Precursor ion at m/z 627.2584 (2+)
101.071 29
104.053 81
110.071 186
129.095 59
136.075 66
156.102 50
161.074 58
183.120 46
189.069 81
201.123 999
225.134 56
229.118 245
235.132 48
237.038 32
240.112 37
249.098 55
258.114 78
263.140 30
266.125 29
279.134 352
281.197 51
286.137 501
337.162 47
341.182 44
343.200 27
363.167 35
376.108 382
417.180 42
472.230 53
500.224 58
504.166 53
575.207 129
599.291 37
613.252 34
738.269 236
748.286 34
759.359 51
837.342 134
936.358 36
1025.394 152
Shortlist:
1. DIGMVYAQHC[Methylthio]A, 0.99
PTMs: methylthio (MMTS) blocking on C10
Formula: C52H80N14O16S3
Bonds covered: 7 of 10
Precursor neutral mass: 1252.502 Da
Cleavage: one end was not made by the enzyme
Residues the ladder does not order: D1-I2, H9-A11
Annotated peaks:
* 376.108 = y3
* 504.166 = y4
* 575.207 = y5
* 738.269 = y6
* 837.342 = y7
* 1025.394 = y9
* 229.118 = b2
* 286.137 = b3
* 417.180 = b4
* 201.123 = a2
* 161.074 = int(GM-28)
* 189.069 = int(GM)
* 263.140 = int(VY)
* 266.125 = int(QH)
* 337.162 = int(AQH)
* 363.167 = int(YAQ)
* 500.224 = int(YAQH)
* 101.071 = imm(Q)
* 104.053 = imm(M)
* 110.071 = imm(H)
* 136.075 = imm(Y)

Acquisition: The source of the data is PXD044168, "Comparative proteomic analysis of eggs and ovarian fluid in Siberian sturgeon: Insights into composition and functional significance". Sample origin: Acipenser baerii. The proteins underwent trypsin digestion. Acquisition was done on Orbitrap Exploris 480.